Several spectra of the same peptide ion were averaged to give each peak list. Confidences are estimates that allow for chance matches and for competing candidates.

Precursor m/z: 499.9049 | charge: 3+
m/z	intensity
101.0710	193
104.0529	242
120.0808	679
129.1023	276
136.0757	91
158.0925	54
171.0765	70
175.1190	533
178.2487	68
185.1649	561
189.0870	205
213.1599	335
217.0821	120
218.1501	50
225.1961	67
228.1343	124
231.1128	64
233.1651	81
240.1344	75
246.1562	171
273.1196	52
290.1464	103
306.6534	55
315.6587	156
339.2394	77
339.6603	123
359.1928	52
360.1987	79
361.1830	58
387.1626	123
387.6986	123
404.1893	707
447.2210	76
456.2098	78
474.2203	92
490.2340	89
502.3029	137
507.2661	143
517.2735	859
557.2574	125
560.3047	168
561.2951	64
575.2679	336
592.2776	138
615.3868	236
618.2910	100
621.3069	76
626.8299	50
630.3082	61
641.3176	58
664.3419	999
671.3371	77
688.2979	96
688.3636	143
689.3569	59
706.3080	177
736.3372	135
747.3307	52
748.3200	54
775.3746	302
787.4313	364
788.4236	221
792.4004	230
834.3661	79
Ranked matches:
- SEKETMQFLNDR 99%
Elemental formula: C62H100N18O23S
Share of listed intensity explained: 59%
Order not fixed by the main ion series: S1-E2, K3-E4
Fragment matches:
y1 175.12
y2 290.15
y3 404.19
y4 517.27
y5 664.34
y6 792.40
y10++ 641.32
b2 217.08
b4 474.22
b5 575.27
b6 706.31
b7 834.37
y1-NH3 158.09
y2-NH3 273.12
y3-NH3 387.16
y6-NH3 775.37
y6-H2O++ 387.70
b4-H2O 456.21
b5-H2O 557.26
b6-H2O 688.30
a2 189.09
int LN 228.13
int KET 359.19
int KETM 490.23
imm(Q) 101.07
imm(M) 104.05
imm(F) 120.08

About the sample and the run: The biological material was derived from Homo sapiens. Method used for fragmentation: HCD.